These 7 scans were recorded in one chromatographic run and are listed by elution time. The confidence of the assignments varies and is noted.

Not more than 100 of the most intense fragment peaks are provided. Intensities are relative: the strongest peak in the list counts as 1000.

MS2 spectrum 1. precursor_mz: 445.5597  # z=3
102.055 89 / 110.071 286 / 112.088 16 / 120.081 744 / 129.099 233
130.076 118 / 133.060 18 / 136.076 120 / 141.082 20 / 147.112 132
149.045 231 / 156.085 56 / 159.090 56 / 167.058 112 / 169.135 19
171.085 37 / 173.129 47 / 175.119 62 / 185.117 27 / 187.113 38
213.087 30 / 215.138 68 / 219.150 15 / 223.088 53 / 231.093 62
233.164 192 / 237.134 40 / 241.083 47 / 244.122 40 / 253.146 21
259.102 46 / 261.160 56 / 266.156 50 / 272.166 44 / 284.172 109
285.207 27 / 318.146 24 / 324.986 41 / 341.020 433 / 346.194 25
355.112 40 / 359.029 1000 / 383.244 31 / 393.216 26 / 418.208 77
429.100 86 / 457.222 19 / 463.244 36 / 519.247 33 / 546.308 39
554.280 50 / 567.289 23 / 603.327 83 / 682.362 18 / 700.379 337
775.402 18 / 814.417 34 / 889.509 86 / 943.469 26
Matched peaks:
102.055 → immonium E
110.071 → immonium H
120.081 → immonium F
136.076 → immonium Y
147.112 → y(1)
233.164 → a(2)
261.160 → b(2)
284.172 → y(2)
318.146 → internal-PGY
383.244 → y(3)
457.222 → internal-GYVH
519.247 → b(4)
546.308 → y(4)
603.327 → y(5)
700.379 → y(6)
814.417 → y(7)
943.469 → y(8)
First choice: FLEENPGYVHK with an M+2 precursor
How sure: secure, 99%
Calculated monoisotopic mass: 1331.6510 Da
Bond coverage: 9 of 10
Stretches of unproven order: F1-L2

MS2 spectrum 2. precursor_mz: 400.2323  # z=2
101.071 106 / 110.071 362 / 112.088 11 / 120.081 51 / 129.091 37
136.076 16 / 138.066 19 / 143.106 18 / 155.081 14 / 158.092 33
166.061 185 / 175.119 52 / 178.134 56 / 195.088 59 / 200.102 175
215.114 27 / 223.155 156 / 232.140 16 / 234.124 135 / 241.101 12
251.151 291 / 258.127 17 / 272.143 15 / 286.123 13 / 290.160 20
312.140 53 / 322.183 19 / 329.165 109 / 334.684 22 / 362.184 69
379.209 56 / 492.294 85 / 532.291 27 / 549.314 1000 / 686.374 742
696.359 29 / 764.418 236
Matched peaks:
110.071 → immonium H
112.088 → immonium R-17
120.081 → immonium F
158.092 → y(1)-17
175.119 → y(1)
195.088 → internal-HG
215.114 → y(2)-17
223.155 → a(2)
232.140 → y(2)
251.151 → b(2)
290.160 → b(3)-18
362.184 → y(3)-17
379.209 → y(3)
492.294 → y(4)
532.291 → y(5)-17
549.314 → y(5)
686.374 → y(6)
First choice: LHGIFGR
How sure: probable, 95%
Other possibilities: LHGLFGR (outside chance, 5%)
The I/L forms fit the peaks equally well.
Calculated monoisotopic mass: 798.4501 Da
Bond coverage: 6 of 6
Specificity: one end was not made by the enzyme
Stretches of unproven order: none

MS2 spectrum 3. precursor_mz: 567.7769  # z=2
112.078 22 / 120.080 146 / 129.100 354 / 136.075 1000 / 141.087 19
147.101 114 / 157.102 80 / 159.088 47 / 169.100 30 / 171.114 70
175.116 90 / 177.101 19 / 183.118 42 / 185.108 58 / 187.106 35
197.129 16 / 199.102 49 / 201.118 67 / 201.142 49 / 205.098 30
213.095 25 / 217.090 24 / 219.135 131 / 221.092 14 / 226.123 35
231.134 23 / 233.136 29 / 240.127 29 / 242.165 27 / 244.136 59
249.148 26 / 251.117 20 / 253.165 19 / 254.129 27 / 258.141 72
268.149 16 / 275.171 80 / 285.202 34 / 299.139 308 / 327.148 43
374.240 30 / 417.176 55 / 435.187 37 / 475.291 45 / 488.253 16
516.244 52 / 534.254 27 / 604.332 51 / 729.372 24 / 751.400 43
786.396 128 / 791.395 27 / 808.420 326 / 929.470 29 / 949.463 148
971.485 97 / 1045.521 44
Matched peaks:
120.080 → immonium F
136.075 → immonium Y
177.101 → internal-GF-28
205.098 → internal-GF
221.092 → internal-YG
275.171 → y(2)
299.139 → a(2)
374.240 → y(3)
435.187 → internal-GFET
475.291 → y(4)
604.332 → y(5)
751.400 → y(6)
791.395 → y(7)-17
808.420 → y(7)
971.485 → y(8)
First choice: YYGFETVQK
How sure: secure, 99%
Calculated monoisotopic mass: 1133.5393 Da
Bond coverage: 7 of 8
Specificity: one end was not made by the enzyme
Stretches of unproven order: Q8-K9

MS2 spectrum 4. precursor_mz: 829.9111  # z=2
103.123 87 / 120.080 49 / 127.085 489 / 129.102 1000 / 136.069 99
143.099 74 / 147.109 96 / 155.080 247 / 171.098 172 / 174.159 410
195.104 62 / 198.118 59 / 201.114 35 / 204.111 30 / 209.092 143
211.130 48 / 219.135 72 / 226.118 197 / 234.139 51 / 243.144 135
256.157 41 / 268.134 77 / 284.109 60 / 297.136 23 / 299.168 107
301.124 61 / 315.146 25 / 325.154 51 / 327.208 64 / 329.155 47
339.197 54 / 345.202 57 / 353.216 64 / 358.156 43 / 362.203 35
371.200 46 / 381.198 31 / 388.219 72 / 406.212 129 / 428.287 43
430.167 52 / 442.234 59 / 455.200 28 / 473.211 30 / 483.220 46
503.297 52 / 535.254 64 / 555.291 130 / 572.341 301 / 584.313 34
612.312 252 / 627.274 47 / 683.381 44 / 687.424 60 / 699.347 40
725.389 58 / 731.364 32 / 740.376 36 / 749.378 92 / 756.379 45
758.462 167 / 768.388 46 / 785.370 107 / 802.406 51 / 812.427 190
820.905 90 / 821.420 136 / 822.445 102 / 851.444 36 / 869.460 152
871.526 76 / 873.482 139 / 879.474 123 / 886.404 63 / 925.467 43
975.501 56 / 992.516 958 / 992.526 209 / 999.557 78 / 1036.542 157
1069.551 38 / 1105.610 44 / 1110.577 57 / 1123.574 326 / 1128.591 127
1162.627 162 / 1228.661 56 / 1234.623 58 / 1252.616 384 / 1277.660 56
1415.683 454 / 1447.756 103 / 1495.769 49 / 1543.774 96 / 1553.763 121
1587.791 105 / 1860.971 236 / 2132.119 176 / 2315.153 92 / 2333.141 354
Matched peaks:
226.118 → b(2)-17
243.144 → b(2)
406.212 → b(3)
503.297 → y(4)
535.254 → b(4)
687.424 → y(6)
699.347 → y(12)-18^2
758.462 → y(7)
820.905 → p-17^2
873.482 → y(8)
1036.542 → y(9)
1123.574 → y(10)
1234.623 → y(11)-18
1252.616 → y(11)
1415.683 → y(12)
1543.774 → y(13)
First choice: NKYESYDAALSLQR with an M+1 precursor
How sure: secure, 99%
Calculated monoisotopic mass: 1656.8107 Da
Bond coverage: 9 of 13
Stretches of unproven order: A9-L10, S11-R14

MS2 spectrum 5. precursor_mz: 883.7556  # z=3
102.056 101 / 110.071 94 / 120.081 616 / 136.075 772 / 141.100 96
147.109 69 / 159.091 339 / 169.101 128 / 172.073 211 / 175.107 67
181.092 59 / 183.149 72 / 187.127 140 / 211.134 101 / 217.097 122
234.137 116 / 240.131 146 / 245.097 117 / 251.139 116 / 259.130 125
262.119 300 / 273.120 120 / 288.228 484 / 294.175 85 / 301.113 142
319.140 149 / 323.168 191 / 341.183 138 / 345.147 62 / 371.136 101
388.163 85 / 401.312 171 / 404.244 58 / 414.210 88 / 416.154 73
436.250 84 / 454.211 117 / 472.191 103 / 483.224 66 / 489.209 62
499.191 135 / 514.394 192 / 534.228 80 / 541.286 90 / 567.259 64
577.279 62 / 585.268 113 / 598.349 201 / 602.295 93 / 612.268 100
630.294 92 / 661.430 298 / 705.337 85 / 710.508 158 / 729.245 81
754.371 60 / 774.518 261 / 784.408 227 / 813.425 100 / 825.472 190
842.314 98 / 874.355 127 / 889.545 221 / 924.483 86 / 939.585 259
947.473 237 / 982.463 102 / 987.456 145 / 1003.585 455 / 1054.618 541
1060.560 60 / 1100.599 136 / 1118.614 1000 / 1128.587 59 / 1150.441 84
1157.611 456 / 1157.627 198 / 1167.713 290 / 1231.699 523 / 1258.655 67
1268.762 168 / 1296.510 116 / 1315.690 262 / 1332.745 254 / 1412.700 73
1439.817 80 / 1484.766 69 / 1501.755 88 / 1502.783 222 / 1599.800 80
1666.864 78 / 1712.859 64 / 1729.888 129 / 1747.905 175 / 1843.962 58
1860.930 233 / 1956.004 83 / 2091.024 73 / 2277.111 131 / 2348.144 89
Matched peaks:
102.056 → immonium E
110.071 → immonium H
120.081 → immonium F
159.091 → immonium W
172.073 → b(2)
273.120 → a(3)
301.113 → b(3)
1412.700 → y(11)
1860.930 → y(15)
2091.024 → y(17)
2277.111 → y(18)
2348.144 → y(19)
First choice: NGEAWETPLTHTFNAEQIEWFK with an M+1 precursor
How sure: outside chance, 25%
Other possibilities: none of these (favoured, 75%)

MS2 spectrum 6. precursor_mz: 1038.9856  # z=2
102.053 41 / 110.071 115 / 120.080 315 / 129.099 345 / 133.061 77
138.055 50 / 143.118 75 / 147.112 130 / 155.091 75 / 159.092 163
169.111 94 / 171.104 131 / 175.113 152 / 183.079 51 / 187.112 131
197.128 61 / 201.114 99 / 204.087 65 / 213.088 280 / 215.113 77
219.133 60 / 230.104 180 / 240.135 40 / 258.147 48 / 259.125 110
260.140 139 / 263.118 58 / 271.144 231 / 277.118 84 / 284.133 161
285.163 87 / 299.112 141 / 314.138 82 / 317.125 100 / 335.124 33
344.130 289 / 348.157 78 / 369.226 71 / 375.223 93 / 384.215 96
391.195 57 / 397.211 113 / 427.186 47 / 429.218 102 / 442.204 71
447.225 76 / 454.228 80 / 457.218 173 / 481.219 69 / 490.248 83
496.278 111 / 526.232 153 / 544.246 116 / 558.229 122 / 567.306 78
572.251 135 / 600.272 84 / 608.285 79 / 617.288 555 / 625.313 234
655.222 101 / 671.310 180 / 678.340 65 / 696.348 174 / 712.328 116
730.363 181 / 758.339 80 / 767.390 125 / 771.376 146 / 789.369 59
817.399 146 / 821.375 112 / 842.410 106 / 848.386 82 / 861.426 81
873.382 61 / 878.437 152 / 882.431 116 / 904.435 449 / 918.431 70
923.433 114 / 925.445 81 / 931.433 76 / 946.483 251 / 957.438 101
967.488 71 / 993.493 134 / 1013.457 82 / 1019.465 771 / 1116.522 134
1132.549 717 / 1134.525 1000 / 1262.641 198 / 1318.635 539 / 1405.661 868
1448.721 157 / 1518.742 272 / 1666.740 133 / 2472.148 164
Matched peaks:
159.092 → immonium W
344.130 → internal-PDM
391.195 → y(3)
427.186 → b(4)
544.246 → internal-PDMLS
558.229 → b(5)
600.272 → y(5)-17
617.288 → y(5)
671.310 → b(6)
730.363 → y(6)
758.339 → b(7)
817.399 → y(7)
904.435 → y(8)
931.433 → y(16)^2
1019.465 → y(9)
1132.549 → y(10)
1318.635 → y(11)
1405.661 → y(12)
1518.742 → y(13)
First choice: VDPDMLSWIDSSLPESER with an M+1 precursor
How sure: secure, 99%
Calculated monoisotopic mass: 2074.9517 Da
Bond coverage: 12 of 17
Stretches of unproven order: V1-D2, P3-D4, P14-E15, S16-R18

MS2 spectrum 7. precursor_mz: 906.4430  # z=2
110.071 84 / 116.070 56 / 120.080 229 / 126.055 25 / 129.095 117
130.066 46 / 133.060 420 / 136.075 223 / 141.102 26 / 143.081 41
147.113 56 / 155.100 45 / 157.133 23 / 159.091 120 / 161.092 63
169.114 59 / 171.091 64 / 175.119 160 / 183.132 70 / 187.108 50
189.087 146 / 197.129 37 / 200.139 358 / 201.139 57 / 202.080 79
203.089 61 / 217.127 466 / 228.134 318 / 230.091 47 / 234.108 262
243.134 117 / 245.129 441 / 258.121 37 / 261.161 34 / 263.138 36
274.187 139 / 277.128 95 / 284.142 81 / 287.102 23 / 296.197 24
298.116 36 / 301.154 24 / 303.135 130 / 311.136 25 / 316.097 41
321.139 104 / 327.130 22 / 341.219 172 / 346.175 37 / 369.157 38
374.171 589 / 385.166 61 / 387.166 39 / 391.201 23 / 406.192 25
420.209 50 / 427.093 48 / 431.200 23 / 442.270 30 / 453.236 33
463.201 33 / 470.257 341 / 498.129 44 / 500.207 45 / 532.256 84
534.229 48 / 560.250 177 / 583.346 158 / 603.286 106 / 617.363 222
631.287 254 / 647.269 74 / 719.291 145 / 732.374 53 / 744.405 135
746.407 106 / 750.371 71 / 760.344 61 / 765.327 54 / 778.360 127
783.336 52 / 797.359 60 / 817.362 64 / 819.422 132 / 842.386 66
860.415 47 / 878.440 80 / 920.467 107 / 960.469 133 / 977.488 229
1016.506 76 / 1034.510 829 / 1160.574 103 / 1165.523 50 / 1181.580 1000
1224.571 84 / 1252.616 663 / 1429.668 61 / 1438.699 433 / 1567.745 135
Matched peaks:
120.080 → immonium F
159.091 → immonium W
161.092 → internal-TS-28
175.119 → y(1)
189.087 → internal-TS
243.134 → internal-LE
245.129 → b(2)
274.187 → y(2)
346.175 → a(3)
369.157 → internal-EWA-18
374.171 → b(3)
387.166 → internal-EWA
532.256 → a(4)
560.250 → b(4)
617.363 → y(5)
631.287 → b(5)
760.344 → b(6)-18
778.360 → b(6)
817.362 → b(7)-18
819.422 → y(7)
920.467 → y(8)
960.469 → y(9)-17
977.488 → y(9)
1016.506 → y(10)-18
1034.510 → y(10)
1181.580 → y(11)
1252.616 → y(12)
1438.699 → y(13)
1567.745 → y(14)
First choice: PFEWAFGGTSDTLEVR
How sure: probable, 90%
Calculated monoisotopic mass: 1810.8526 Da
Bond coverage: 11 of 15
Specificity: one end was not made by the enzyme
Stretches of unproven order: P1-F2, S10-D11, T12-E14

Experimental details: Peptides were produced with trypsin as the protease.